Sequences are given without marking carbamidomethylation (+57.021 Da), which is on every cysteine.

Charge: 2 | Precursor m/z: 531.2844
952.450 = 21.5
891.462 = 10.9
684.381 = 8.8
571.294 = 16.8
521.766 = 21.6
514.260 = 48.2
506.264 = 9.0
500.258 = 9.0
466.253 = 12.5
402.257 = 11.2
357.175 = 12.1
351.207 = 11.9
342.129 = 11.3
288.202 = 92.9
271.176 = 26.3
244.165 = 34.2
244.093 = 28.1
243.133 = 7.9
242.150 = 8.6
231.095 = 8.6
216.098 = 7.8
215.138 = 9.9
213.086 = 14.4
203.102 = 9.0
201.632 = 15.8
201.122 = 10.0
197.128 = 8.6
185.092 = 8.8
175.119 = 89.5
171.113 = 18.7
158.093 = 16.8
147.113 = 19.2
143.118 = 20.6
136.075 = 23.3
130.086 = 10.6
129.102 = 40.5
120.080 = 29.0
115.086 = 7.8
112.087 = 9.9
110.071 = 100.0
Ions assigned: 129.102 -> y1-H2O | 130.086 -> y1-NH3 | 143.118 -> a2 | 147.113 -> y1 | 171.113 -> b2 | 242.150 -> b3 | 506.264 -> y4 | 891.462 -> y8
Peptide: VAASNIVQ(deam)MK (low, 60%) / anything else (low, 40%)
Precursor neutral mass: 1060.554 Da

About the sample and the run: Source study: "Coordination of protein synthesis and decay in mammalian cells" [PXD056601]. Species sampled: Mus musculus. Proteolysis was carried out with trypsin. MS/MS on Orbitrap Exploris 480, fragmentation by HCD.